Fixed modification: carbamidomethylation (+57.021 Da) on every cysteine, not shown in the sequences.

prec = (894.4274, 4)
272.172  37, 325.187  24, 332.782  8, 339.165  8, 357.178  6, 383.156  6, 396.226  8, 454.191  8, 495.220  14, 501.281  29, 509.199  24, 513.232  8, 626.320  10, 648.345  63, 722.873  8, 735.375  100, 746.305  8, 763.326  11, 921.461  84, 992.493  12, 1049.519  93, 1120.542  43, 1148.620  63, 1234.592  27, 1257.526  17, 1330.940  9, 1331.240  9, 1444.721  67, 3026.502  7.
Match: ENLDQYPNAETIVWAQEEPLNAGAWSFTQPR (90%)
Calculated mass: 3573.6801 Da
Intensity explained: 81%
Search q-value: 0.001
Protein match: 2-oxoglutarate dehydrogenase, mitochondrial (BJF96_g6253, A0A2J8C0R2)
Taxon: Verticillium dahliae
Neutral mass: 3573.680 Da
Stretches of unproven order: E1-L3, D4-Y6, P7-E18, P19-L20, T28-Q29, P30-R31
Peak identities: 272.172 y2, 325.187 internal-PLN, 339.165 b3-H2O, 357.178 b3, 396.226 internal-PLNA, 454.191 b4-H2O, 501.281 y4, 513.232 internal-PNAET, 648.345 y5, 722.873 y13 2+, 735.375 y6, 746.305 b6-NH3, 763.326 b6, 921.461 y7, 992.493 y8, 1049.519 y9, 1120.542 y10, 1234.592 y11, 1257.526 b11-H2O, 1444.721 y13

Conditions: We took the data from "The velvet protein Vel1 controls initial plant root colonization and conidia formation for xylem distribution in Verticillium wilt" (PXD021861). Taxon: Verticillium dahliae JR2. Sample conditions: strain: JR2; material: mycelium; medium: potato dextrose medium; time: 72 h growth; extract: GFP-Trap affinity pull-down. Proteins were subjected to digestion with trypsin. Instrument of acquisition: Q Exactive HF. Processing: isotope clusters collapsed and converted to charge 1; other peaks left as measured.